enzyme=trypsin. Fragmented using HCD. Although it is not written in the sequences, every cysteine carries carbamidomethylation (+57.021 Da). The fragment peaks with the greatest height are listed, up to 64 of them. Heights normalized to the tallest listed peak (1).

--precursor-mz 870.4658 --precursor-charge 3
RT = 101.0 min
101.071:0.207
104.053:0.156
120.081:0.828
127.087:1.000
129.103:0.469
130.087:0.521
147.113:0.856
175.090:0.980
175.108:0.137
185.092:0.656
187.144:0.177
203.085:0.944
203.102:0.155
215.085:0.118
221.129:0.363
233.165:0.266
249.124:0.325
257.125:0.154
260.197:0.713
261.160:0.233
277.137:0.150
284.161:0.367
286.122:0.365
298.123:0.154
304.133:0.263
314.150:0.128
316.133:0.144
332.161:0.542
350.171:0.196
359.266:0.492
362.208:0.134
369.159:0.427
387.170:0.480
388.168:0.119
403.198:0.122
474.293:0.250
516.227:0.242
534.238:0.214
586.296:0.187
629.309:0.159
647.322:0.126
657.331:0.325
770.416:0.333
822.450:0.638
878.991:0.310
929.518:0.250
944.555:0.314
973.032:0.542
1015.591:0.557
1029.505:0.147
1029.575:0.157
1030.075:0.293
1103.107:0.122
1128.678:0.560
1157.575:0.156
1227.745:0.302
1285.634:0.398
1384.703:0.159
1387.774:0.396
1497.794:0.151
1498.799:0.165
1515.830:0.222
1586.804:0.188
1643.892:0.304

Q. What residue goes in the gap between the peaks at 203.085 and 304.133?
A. The observed gap, 101.048, agrees with the residue mass of threonine (T), 101.048.

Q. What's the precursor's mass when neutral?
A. 2608.376 Da, from (m/z − 1.00728) × 3.

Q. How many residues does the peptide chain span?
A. Residue count: 24.

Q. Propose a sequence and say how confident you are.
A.
#1 AMTTFLSTLGAQCVIASRNIDVLK: very high, 99%

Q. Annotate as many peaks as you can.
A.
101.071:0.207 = imm Q
104.053:0.156 = imm M
120.081:0.828 = imm F
127.087:1.000 = ?
129.103:0.469 = y1-H2O
130.087:0.521 = y1-NH3
147.113:0.856 = y1
175.090:0.980 = a2
175.108:0.137 = internal TT-CO
185.092:0.656 = internal TT-H2O
187.144:0.177 = ?
203.085:0.944 = b2
203.102:0.155 = internal TT
215.085:0.118 = ?
221.129:0.363 = internal TF-CO
233.165:0.266 = internal FL-CO
249.124:0.325 = internal TF
257.125:0.154 = internal GAQ
260.197:0.713 = y2
261.160:0.233 = internal FL
277.137:0.150 = ?
284.161:0.367 = ?
286.122:0.365 = b3-H2O
298.123:0.154 = ?
304.133:0.263 = b3
314.150:0.128 = ?
316.133:0.144 = ?
332.161:0.542 = internal TTF-H2O
350.171:0.196 = internal TTF
359.266:0.492 = y3
362.208:0.134 = internal TFL
369.159:0.427 = ?
387.170:0.480 = b4-H2O
388.168:0.119 = internal QCV
403.198:0.122 = ?
474.293:0.250 = y4
516.227:0.242 = ?
534.238:0.214 = b5-H2O
586.296:0.187 = ?
629.309:0.159 = ?
647.322:0.126 = b6-H2O
657.331:0.325 = ?
770.416:0.333 = ?
822.450:0.638 = y15(2+)
878.991:0.310 = y16(2+)
929.518:0.250 = y17(2+)
944.555:0.314 = y8
973.032:0.542 = y18(2+)
1015.591:0.557 = y9
1029.505:0.147 = ?
1029.575:0.157 = y19(2+)
1030.075:0.293 = y19(2+) M+1
1103.107:0.122 = y20(2+)
1128.678:0.560 = y10
1157.575:0.156 = ?
1227.745:0.302 = y11
1285.634:0.398 = ?
1384.703:0.159 = ?
1387.774:0.396 = y12
1497.794:0.151 = ?
1498.799:0.165 = y13-NH3
1515.830:0.222 = y13
1586.804:0.188 = ?
1643.892:0.304 = y15

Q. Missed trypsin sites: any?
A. The count is 1, after R18.